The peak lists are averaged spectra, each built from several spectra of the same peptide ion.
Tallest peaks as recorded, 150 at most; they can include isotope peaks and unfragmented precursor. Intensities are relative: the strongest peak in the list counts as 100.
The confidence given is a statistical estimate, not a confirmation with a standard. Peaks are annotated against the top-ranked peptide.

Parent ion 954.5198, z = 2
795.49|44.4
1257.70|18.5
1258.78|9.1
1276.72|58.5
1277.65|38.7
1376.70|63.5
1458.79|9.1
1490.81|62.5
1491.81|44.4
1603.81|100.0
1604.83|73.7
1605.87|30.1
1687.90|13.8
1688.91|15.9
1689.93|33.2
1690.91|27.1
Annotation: b4 795.49 | y9 1276.72 | y9 isotope 1277.65 | y11 1490.81 | y11 isotope 1491.81
Best match: (+304.21)-IN(+0.98)VYFNEASGGK(+304.21) (confidence 85%)
Mods: an iTRAQ 8-plex tag on the N-terminus, deamidation on N2 and an iTRAQ 8-plex tag on K12
Cleavages seen: 3 of 11
Organism: Arabidopsis thaliana
Residues the ladder does not order: N2-V3, F5-K12

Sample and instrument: Material from Arabidopsis thaliana was analysed. Peptide fragmentation: CID. The fragment scans are low resolution (about ±0.5 m/z).